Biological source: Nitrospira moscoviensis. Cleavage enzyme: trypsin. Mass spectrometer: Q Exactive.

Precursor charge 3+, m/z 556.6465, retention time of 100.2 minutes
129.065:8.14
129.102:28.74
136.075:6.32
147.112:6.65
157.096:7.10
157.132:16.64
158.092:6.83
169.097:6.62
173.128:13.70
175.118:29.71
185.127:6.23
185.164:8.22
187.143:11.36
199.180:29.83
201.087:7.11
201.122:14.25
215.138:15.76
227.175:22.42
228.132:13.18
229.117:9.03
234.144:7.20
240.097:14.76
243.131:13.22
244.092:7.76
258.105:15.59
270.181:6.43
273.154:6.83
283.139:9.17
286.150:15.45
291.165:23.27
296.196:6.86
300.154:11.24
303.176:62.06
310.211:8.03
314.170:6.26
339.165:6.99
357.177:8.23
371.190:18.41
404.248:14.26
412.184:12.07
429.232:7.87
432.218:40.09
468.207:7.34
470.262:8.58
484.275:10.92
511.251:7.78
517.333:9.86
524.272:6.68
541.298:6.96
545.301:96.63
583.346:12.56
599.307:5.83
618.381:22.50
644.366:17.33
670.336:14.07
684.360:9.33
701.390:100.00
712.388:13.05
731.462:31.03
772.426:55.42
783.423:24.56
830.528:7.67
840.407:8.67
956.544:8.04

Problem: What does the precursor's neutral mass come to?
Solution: Result 1666.918 Da; calc: (m/z − 1.00728) × 3.

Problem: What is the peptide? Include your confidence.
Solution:
#1 ILEQVEALAGVLEQR (99%)

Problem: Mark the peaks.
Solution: 175.12 (y1), 303.18 (y2), 432.22 (y3), 545.30 (y4), 273.15 (y4^2), 644.37 (y5), 701.39 (y6), 772.43 (y7), 956.54 (y9), 227.18 (b2), 484.28 (b4), 583.35 (b5), 712.39 (b6), 783.42 (b7), 158.09 (y1-17), 286.15 (y2-17), 684.36 (y6-17), 470.26 (y9-17^2), 199.18 (a2), 129.07 (int(AG)), 129.10 (int(GV-28)), 157.10 (int(GV)), 157.13 (int(AL-28)), 185.13 (int(AL)), 201.09 (int(EA)), 215.14 (int(LE-28)), 228.13 (int(QV)), 229.12 (int(VE)), 240.10 (int(EQ-18)), 243.13 (int(LE)), 258.11 (int(EQ)), 270.18 (int(GVL)), 300.15 (int(VEA)), 314.17 (int(EAL)), 339.17 (int(EQV-18)), 357.18 (int(EQV)), 371.19 (int(LEQ))
Likely co-fragmented peptide: VTLDPANEVLTLIGSK [z=3] - 147.11 (y1), 201.12 (b2), 234.14 (y2), 291.17 (y3), 404.25 (y4), 429.23 (b4), 517.33 (y5), 618.38 (y6), 731.46 (y7), 830.53 (y8), 840.41 (b8)